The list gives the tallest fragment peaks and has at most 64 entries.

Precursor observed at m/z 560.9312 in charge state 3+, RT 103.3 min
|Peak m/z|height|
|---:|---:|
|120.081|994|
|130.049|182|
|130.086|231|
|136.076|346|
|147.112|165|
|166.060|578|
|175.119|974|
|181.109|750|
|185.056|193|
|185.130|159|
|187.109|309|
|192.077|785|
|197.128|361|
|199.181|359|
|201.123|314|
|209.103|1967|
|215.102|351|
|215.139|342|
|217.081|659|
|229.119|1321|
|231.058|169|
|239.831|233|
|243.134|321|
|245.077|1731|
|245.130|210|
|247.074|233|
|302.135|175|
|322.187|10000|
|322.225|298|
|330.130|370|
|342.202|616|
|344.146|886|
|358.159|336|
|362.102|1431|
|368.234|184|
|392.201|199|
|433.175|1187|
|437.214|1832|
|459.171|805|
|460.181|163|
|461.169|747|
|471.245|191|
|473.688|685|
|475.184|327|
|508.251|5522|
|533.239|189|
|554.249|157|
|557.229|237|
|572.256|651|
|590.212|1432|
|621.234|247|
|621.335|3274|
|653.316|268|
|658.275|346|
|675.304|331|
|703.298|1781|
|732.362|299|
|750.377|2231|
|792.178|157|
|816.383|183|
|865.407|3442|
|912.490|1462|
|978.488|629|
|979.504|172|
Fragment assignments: 175.119 [y1 +R], 322.187 [y2 +F], 437.214 [y3 +D], 508.251 [y4 +A], 621.335 [y5 +I], 750.377 [y6 +E], 865.407 [y7 +D], 978.488 [y8 +L], 247.074 [b2 +MD], 362.102 [b3 +D], 461.169 [b4 +V], 590.212 [b5 +E], 703.298 [b6 +L], 816.383 [b7 +L], 732.362 [y6-H2O], 433.175 [a4], 675.304 [a6], 185.130 [int IA], 187.109 [int DV-CO], 201.123 [int VE-CO], 215.102 [int DV], 215.139 [int EL-CO], 217.081 [int DE-CO], 229.119 [int VE], 243.134 [int EL], 245.077 [int DE], 330.130 [int DDV], 342.202 [int VEL], 344.146 [int DVE], 358.159 [int LDE], 459.171 [int DDVE], 471.245 [int ELLD], 120.081 [F immonium]
Match: MDDVELLDEIADFR
Probability: 0.99
PTMs: none
Elemental formula: C72H113N17O27S
Theoretical neutral mass: 1679.7713 Da
Bonds covered: 12 of 13
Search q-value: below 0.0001
Species: Paracoccus denitrificans
Measured neutral mass: 1679.772 Da
Residues the ladder does not order: M1-D2

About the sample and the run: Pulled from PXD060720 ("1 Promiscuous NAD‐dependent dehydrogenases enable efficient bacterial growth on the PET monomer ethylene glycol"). The sample was prepared from Paracoccus denitrificans SD1. Conditions of this sample: material: cells. Digest: trypsin. Fragmentation by HCD; spectra measured on Orbitrap Exploris 480.